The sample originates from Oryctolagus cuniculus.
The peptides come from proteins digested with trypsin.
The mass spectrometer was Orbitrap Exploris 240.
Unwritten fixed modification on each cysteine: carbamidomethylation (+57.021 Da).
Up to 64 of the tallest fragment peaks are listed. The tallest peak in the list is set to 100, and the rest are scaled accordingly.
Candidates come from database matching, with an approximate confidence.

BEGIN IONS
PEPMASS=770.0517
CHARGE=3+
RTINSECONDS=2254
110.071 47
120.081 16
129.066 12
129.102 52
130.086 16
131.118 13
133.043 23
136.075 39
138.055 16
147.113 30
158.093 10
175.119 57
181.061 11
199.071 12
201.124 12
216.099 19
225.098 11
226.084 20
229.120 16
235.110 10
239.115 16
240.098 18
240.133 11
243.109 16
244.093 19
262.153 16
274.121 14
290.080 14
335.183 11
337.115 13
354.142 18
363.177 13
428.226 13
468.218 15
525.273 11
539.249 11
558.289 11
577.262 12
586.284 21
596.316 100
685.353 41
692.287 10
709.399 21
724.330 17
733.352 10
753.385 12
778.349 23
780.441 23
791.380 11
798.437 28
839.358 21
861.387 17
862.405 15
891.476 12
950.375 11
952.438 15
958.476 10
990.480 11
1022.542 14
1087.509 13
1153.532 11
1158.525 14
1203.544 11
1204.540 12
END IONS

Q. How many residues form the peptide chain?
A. 22 residues long.

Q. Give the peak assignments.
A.
y1: 147.113
y4: 428.226
y6: 596.316
y7: 709.399
y8: 780.441
y10: 1022.542
b6: 586.284
b7: 685.353
b8: 798.437
b9: 958.476
b10: 1087.509
y1-H2O: 129.102
y1-NH3: 130.086
y9-NH3: 891.476
a6: 558.289
internal PAGH: 363.177
imm(H): 110.071
imm(C(cam)): 133.043

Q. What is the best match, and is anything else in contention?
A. KDDGGIVICEAQNQALPAGHSK [0.99]

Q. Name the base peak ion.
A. The annotation at m/z 596.316 is y6, which stands for the last 6 residues (PAGHSK), charge 1+.